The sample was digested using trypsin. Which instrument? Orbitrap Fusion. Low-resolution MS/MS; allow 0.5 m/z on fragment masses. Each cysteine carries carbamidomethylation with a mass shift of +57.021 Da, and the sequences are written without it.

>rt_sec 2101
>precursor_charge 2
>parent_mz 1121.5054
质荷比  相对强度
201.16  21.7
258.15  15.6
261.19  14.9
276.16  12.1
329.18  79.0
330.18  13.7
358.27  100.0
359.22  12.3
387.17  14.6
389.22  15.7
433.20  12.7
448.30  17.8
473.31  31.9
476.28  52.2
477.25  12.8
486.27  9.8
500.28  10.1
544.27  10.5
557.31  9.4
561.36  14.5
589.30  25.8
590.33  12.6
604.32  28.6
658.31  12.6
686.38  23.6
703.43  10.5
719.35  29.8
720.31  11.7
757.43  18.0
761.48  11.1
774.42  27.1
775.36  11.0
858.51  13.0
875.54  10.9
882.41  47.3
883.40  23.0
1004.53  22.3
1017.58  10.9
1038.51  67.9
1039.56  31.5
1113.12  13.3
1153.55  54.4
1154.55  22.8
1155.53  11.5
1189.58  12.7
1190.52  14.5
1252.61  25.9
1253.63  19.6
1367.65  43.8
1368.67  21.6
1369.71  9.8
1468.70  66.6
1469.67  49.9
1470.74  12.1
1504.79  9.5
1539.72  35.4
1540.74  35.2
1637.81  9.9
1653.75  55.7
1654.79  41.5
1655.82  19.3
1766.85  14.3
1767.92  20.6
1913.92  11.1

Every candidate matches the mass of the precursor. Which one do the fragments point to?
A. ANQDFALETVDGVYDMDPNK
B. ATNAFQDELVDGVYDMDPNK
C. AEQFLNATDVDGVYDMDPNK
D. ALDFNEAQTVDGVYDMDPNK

(C)
The b and y ions that match come to 9 for A, 9 for B, 22 for C and 11 for D.

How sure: very strong, 99%
Peak assignments:
201.16 → b2
261.19 → y2
329.18 → b3
358.27 → y3
359.22 → y3 13C
448.30 → a4
473.31 → y4
476.28 → b4
477.25 → b4 13C
561.36 → a5
589.30 → b5
590.33 → b5 13C
604.32 → y5
686.38 → b6-NH3
703.43 → b6
719.35 → y6
720.31 → y6 13C
757.43 → b7-NH3
761.48 → y14-H2O²⁺
774.42 → b7
775.36 → b7 13C
858.51 → b8-NH3
875.54 → b8
882.41 → y7
883.40 → y7 13C
1038.51 → y9
1039.56 → y9 13C
1153.55 → y10
1154.55 → y10 13C
1252.61 → y11
1253.63 → y11 13C
1367.65 → y12
1368.67 → y12 13C
1468.70 → y13
1469.67 → y13 13C
1539.72 → y14
1540.74 → y14 13C
1653.75 → y15
1654.79 → y15 13C
1766.85 → y16
1913.92 → y17